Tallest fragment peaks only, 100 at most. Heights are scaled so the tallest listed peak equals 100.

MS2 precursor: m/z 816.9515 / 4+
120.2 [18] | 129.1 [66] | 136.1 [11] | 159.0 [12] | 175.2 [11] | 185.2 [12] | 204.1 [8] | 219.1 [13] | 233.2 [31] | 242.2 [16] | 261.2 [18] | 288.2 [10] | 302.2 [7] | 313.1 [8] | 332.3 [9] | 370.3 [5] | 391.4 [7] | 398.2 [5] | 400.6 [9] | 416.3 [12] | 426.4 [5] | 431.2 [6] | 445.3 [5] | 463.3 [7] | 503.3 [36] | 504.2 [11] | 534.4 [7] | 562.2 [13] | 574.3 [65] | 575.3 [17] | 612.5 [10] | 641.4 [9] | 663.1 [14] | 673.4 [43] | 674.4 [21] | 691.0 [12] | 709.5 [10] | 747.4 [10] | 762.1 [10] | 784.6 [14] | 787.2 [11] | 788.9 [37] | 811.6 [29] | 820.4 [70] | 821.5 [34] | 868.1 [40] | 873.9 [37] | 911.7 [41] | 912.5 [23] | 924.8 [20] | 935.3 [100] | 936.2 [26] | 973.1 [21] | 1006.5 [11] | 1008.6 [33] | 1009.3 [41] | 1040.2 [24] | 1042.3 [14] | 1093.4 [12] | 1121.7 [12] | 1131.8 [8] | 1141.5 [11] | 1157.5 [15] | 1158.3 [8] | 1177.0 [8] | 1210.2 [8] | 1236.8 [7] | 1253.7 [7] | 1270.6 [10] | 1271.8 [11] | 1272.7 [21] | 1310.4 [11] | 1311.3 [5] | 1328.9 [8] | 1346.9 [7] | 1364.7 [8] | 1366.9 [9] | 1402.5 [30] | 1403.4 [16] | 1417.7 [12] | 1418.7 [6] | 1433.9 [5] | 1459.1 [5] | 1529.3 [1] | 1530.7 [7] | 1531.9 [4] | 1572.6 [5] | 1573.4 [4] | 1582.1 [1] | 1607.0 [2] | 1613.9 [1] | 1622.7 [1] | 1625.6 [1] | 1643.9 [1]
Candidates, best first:
  LKGVLNDLAK[Acetyl]QEGNVILFIDELHTMVGAGK [fair, 80%]
Precursor neutral mass: 3263.777 Da
Interpreted peaks: {"120.2": "immonium F", "129.1": "y1-H2O", "204.1": "y2", "242.2": "b2", "313.1": "b6²⁺", "332.3": "y4", "370.3": "a4", "398.2": "b4", "431.2": "y5", "562.2": "y6", "663.1": "y7", "709.5": "y13²⁺", "762.1": "b14²⁺", "811.6": "b15²⁺", "868.1": "b16²⁺", "924.8": "b17²⁺", "1008.6": "y28³⁺", "1042.3": "y10", "1157.5": "y11", "1158.3": "y11 isotope", "1177.0": "b21²⁺", "1253.7": "y12-NH3", "1270.6": "y12", "1417.7": "y13", "1418.7": "y13 isotope", "1530.7": "y14", "1531.9": "y14 isotope", "1643.9": "y15"}

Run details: Proteolytic enzyme: trypsin. Acquired on Orbitrap Fusion with HCD. Fragments were measured at unit resolution, so match them within 0.5 m/z.